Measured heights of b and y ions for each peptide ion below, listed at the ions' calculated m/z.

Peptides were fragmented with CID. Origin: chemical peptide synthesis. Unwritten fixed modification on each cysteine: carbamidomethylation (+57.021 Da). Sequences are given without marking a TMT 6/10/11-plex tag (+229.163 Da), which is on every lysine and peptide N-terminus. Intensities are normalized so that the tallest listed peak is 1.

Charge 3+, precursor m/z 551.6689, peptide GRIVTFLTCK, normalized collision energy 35
188.642: 0.01 [y1^2+], 222.150: 0.06 [b2^2+],
268.657: 0.04 [y2^2+], 278.692: 0.03 [b3^2+],
287.192: 0.01 [b1], 319.181: 0.06 [y3^2+],
328.226: 0.02 [b4^2+], 375.723: 0.03 [y4^2+],
376.276: 0.30 [y1], 378.750: 0.09 [b5^2+],
443.293: 0.05 [b2], 452.284: 0.34 [b6^2+],
499.781: 0.03 [y6^2+], 508.826: 0.27 [b7^2+],
536.306: 0.42 [y2], 559.350: 0.10 [b8^2+],
637.354: 0.76 [y3], 639.366: 0.12 [b9^2+],
655.445: 0.03 [b4], 750.438: 1.00 [y4],
756.493: 0.03 [b5], 897.507: 0.07 [y5],
903.561: 0.10 [b6], 998.554: 0.03 [y6],
1016.645: 0.06 [b7], 1097.623: 0.01 [y7],
1117.693: 0.02 [b8]

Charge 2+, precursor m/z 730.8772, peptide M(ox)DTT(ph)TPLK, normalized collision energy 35
376.276: 0.18 [y1], 377.206: 0.08 [b1],
489.360: 0.03 [y2], 492.233: 0.24 [b2],
586.413: 0.70 [y3], 593.280: 0.05 [b3],
687.460: 1.00 [y4], 774.294: 0.03 [b4],
868.474: 0.02 [y5], 875.342: 0.03 [b5],
969.522: 0.15 [y6], 1084.549: 0.03 [y7],
1085.479: 0.06 [b7]

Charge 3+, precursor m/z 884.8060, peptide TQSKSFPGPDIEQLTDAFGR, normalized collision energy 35
331.218: 0.02 [b1], 379.209: 0.01 [y3],
450.246: 0.35 [y4], 452.287: 0.09 [b4^2+],
459.276: 0.03 [b2], 495.803: 0.22 [b5^2+],
546.308: 0.08 [b3], 565.273: 0.05 [y5],
569.337: 0.41 [b6^2+], 617.863: 0.04 [b7^2+],
632.812: 0.02 [y11^2+], 646.374: 0.14 [b8^2+],
666.321: 0.10 [y6], 681.338: 0.05 [y12^2+],
694.901: 0.04 [b9^2+], 709.849: 0.02 [y13^2+],
752.414: 1.00 [b10^2+], 758.376: 0.27 [y14^2+],
779.405: 0.12 [y7], 808.956: 0.10 [b11^2+],
831.910: 0.09 [y15^2+], 873.477: 0.15 [b12^2+],
875.426: 0.03 [y16^2+], 903.566: 0.03 [b4],
907.463: 0.13 [y8], 937.507: 0.23 [b13^2+],
990.598: 0.10 [b5], 994.049: 0.15 [b14^2+],
1036.506: 0.17 [y9], 1044.573: 0.04 [b15^2+],
1054.055: 0.03 [y17^2+], 1097.571: 0.07 [y18^2+],
1102.086: 0.62 [b16^2+], 1137.667: 0.36 [b6],
1149.590: 0.39 [y10], 1161.600: 0.06 [y19^2+],
1211.139: 0.06 [b18^2+], 1239.650: 0.12 [b19^2+],
1264.617: 0.02 [y11], 1291.741: 0.04 [b8],
1361.670: 0.09 [y12], 1418.691: 0.07 [y13],
1503.821: 0.02 [b10], 1515.744: 0.31 [y14],
1662.812: 0.02 [y15], 1749.844: 0.02 [y16]

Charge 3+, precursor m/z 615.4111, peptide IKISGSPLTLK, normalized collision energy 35
343.254: 0.25 [b1], 350.760: 0.26 [b2^2+],
352.249: 0.02 [y4^2+], 376.276: 0.55 [y1],
400.776: 0.15 [y5^2+], 407.302: 0.30 [b3^2+],
444.292: 0.13 [y6^2+], 450.818: 0.40 [b4^2+],
472.803: 0.09 [y7^2+], 479.328: 0.36 [b5^2+],
489.360: 0.47 [y2], 516.319: 0.04 [y8^2+],
522.845: 1.00 [b6^2+], 571.371: 0.21 [b7^2+],
572.861: 0.17 [y9^2+], 590.407: 0.87 [y3],
627.913: 0.55 [b8^2+], 678.437: 0.62 [b9^2+],
700.512: 0.08 [b2], 703.492: 0.38 [y4],
734.979: 0.13 [b10^2+], 751.490: 0.42 [y10^2+],
800.544: 0.68 [y5], 813.596: 0.06 [b3],
887.576: 0.36 [y6], 900.628: 0.09 [b4],
944.598: 0.15 [y7], 957.650: 0.13 [b5],
1031.630: 0.17 [y8], 1044.682: 0.23 [b6],
1144.714: 0.06 [y9], 1254.819: 0.02 [b8],
1468.950: 0.02 [b10]

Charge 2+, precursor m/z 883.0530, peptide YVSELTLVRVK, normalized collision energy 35
376.276: 0.79 [y1], 393.234: 0.59 [b1],
472.826: 0.06 [y6^2+], 475.344: 0.20 [y2],
492.302: 0.41 [b2], 529.368: 0.14 [y7^2+],
579.334: 0.23 [b3], 593.890: 0.06 [y8^2+],
631.445: 0.33 [y3], 637.406: 0.06 [y9^2+],
645.885: 0.49 [b9^2+], 686.940: 0.10 [y10^2+],
695.419: 0.24 [b10^2+], 708.377: 0.74 [b4],
730.514: 0.33 [y4], 821.461: 0.40 [b5],
843.598: 0.34 [y5], 922.508: 0.23 [b6],
944.645: 0.41 [y6], 1035.592: 0.19 [b7],
1057.729: 0.59 [y7], 1134.661: 0.36 [b8],
1186.772: 0.24 [y8], 1273.804: 1.00 [y9],
1290.762: 0.24 [b9], 1372.873: 0.73 [y10],
1389.830: 0.34 [b10]

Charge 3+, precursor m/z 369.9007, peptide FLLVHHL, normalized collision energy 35
132.102: 0.06 [y1], 203.614: 0.06 [y3^2+],
253.148: 0.28 [y4^2+], 269.161: 0.25 [y2],
309.690: 0.17 [y5^2+], 377.239: 0.15 [b1],
406.220: 0.56 [y3], 420.271: 0.04 [b5^2+],
488.800: 0.51 [b6^2+], 490.323: 1.00 [b2],
505.288: 0.68 [y4], 603.407: 0.54 [b3],
618.372: 0.08 [y5], 702.475: 0.04 [b4],
839.534: 0.06 [b5]

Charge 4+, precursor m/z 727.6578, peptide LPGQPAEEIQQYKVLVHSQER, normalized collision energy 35
328.659: 0.06 [y5^2+], 343.254: 0.21 [b1],
378.193: 0.02 [y6^2+], 432.220: 0.01 [y3],
434.735: 0.02 [y7^2+], 442.268: 0.01 [y9^3+],
484.270: 0.03 [y8^2+], 497.328: 0.08 [b3],
519.252: 0.13 [y4], 539.309: 0.02 [y11^3+],
581.995: 0.05 [y12^3+], 619.690: 0.19 [y13^3+],
625.387: 1.00 [b4], 656.311: 0.34 [y5],
662.899: 0.26 [y9^2+], 705.718: 0.46 [y15^3+],
722.440: 0.02 [b5], 744.430: 0.25 [y10^2+],
755.379: 0.29 [y6], 761.748: 0.66 [y17^3+],
793.477: 0.11 [b6], 797.126: 0.12 [b17^3+],
808.460: 0.23 [y11^2+], 823.441: 0.02 [y19^3+],
826.137: 0.05 [b18^3+], 855.792: 0.16 [y20^3+],
868.464: 0.18 [y7], 872.489: 0.62 [y12^2+],
911.837: 0.07 [b20^3+], 922.520: 0.09 [b7],
929.031: 0.28 [y13^2+], 967.532: 0.11 [y8],
971.046: 0.07 [b13^2+], 993.552: 0.28 [y14^2+],
1020.580: 0.09 [b14^2+], 1051.562: 0.22 [b8],
1058.073: 0.42 [y15^2+], 1077.122: 0.07 [b15^2+],
1093.592: 0.08 [y16^2+], 1126.656: 0.14 [b16^2+],
1142.118: 0.28 [y17^2+], 1164.646: 0.09 [b9],
1292.705: 0.03 [b10]

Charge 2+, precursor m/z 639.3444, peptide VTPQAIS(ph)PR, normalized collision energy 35
272.172: 1.00 [y2], 276.631: 0.01 [y4^2+],
312.149: 0.02 [y5^2+], 329.239: 0.15 [b1],
376.179: 0.16 [y6^2+], 430.286: 0.19 [b2],
439.170: 0.10 [y3], 475.229: 0.06 [y8^2+],
527.339: 0.05 [b3], 552.254: 0.12 [y4],
623.291: 0.21 [y5], 655.398: 0.09 [b4],
726.435: 0.13 [b5], 751.350: 0.08 [y6],
839.519: 0.16 [b6], 848.403: 0.12 [y7],
949.450: 0.08 [y8], 1006.517: 0.06 [b7],
1103.570: 0.04 [b8]

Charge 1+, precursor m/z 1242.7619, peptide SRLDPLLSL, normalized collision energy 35
473.303: 0.04 [b2], 586.387: 0.03 [b3],
701.414: 1.00 [b4], 911.551: 0.01 [b6],
1024.635: 0.03 [b7], 1111.667: 0.05 [b8]

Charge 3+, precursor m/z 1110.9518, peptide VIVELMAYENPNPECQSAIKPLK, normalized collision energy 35
329.239: 0.05 [b1], 376.276: 0.18 [y1],
442.323: 0.10 [b2], 472.339: 0.05 [y4^2+],
489.360: 0.03 [y2], 528.881: 0.03 [y5^2+],
541.391: 0.09 [b3], 586.413: 0.41 [y3],
607.915: 0.03 [y7^2+], 670.434: 0.33 [b4],
671.945: 0.05 [y8^2+], 751.960: 0.09 [y9^2+],
783.518: 0.44 [b5], 816.481: 0.01 [y10^2+],
865.008: 0.73 [y11^2+], 914.558: 0.44 [b6],
922.029: 0.11 [y12^2+], 943.670: 0.32 [y4],
970.556: 1.00 [y13^2+], 985.595: 0.59 [b7],
1027.577: 0.44 [y14^2+], 1056.755: 0.14 [y5],
1092.098: 0.35 [y15^2+], 1127.792: 0.09 [y6],
1148.659: 0.25 [b8], 1173.630: 0.20 [y16^2+],
1209.149: 0.30 [y17^2+], 1214.824: 0.12 [y7],
1274.669: 0.20 [y18^2+], 1277.701: 0.36 [b9],
1331.211: 0.15 [y19^2+], 1342.882: 0.05 [y8],
1373.221: 0.24 [b20^2+], 1391.744: 0.39 [b10],
1395.732: 0.12 [y20^2+], 1421.748: 0.02 [b21^2+],
1445.266: 0.11 [y21^2+], 1478.290: 0.05 [b22^2+],
1488.797: 0.01 [b11], 1501.808: 0.14 [y22^2+],
1502.913: 0.09 [y9], 1602.840: 0.10 [b12],
1631.955: 0.01 [y10], 1729.008: 0.15 [y11],
1843.051: 0.01 [y12], 1940.104: 0.02 [y13]

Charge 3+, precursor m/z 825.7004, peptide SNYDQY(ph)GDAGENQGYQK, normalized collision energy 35
334.202: 0.01 [y3^2+], 362.713: 0.01 [y4^2+],
376.276: 0.57 [y1], 426.742: 0.05 [y5^2+],
431.245: 0.03 [b2], 483.764: 0.28 [y6^2+],
504.334: 0.82 [y2], 548.285: 0.07 [y7^2+],
576.796: 0.20 [y8^2+], 594.308: 0.08 [b3],
612.315: 0.20 [y9^2+], 667.398: 0.38 [y3],
669.828: 0.08 [y10^2+], 698.339: 0.22 [y11^2+],
709.335: 0.14 [b4], 724.419: 1.00 [y4],
837.394: 0.19 [b5], 852.478: 0.15 [y5],
883.883: 0.05 [y13^2+], 941.396: 0.05 [y14^2+],
966.521: 0.24 [y6], 1022.928: 0.03 [y15^2+],
1079.949: 0.03 [y16^2+], 1080.424: 0.27 [b6],
1095.563: 0.03 [y7], 1137.445: 0.09 [b7],
1152.585: 0.11 [y8], 1223.622: 0.01 [y9],
1252.472: 0.30 [b8], 1323.509: 0.49 [b9],
1380.531: 0.08 [b10], 1509.573: 0.20 [b11],
1623.616: 0.07 [b12]

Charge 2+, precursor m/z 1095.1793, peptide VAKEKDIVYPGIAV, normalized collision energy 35
456.282: 0.11 [y5], 619.345: 0.06 [y6],
736.476: 0.30 [b7^2+], 757.534: 0.04 [b3],
786.010: 0.83 [b8^2+], 831.497: 0.01 [y8],
867.542: 1.00 [b9^2+], 886.576: 0.08 [b4],
916.068: 0.07 [b10^2+], 931.064: 0.03 [y13^2+],
944.579: 0.51 [b11^2+], 946.524: 0.01 [y9],
1001.121: 0.88 [b12^2+], 1036.640: 0.68 [b13^2+],
1243.834: 0.02 [b5], 1303.782: 0.03 [y10],
1358.861: 0.17 [b6], 1432.825: 0.01 [y11],
1471.945: 0.07 [b7], 1571.014: 0.21 [b8],
1734.077: 0.28 [b9], 1861.120: 0.01 [y13]